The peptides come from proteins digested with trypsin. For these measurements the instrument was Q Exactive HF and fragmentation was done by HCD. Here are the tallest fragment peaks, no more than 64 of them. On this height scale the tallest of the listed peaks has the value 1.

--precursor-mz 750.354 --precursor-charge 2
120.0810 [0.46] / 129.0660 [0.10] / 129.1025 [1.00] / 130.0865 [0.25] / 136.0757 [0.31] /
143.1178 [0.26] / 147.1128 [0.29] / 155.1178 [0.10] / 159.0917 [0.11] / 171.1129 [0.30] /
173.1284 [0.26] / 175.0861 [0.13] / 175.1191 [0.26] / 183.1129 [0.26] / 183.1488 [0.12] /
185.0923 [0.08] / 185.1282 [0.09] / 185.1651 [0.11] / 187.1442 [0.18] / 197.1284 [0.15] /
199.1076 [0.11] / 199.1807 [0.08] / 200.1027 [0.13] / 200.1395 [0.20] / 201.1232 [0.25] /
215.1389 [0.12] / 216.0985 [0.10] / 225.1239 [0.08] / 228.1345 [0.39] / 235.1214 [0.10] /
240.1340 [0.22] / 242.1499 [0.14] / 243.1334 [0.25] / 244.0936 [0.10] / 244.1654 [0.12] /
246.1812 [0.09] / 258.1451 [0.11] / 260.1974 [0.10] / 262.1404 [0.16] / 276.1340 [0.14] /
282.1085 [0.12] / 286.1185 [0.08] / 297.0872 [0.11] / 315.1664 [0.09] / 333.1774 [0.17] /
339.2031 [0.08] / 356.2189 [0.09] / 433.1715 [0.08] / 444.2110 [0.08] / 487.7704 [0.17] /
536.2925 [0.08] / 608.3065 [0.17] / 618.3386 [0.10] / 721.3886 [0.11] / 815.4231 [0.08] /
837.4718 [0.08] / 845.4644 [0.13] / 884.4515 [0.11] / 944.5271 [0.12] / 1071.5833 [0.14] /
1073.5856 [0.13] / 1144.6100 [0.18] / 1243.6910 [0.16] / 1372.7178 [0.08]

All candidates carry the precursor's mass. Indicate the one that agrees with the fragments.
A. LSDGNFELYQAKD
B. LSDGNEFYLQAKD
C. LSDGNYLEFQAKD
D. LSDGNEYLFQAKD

The answer is D.

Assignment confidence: secure, 99%
Labelled peaks: 120.0810 imm. F, 136.0757 imm. Y, 173.1284 a2, 183.1129 b2-H2O, 201.1232 b2, 262.1404 y2, 315.1664 y3-H2O, 333.1774 y3, 444.2110 y4-NH3, 608.3065 y5, 721.3886 y6, 884.4515 y7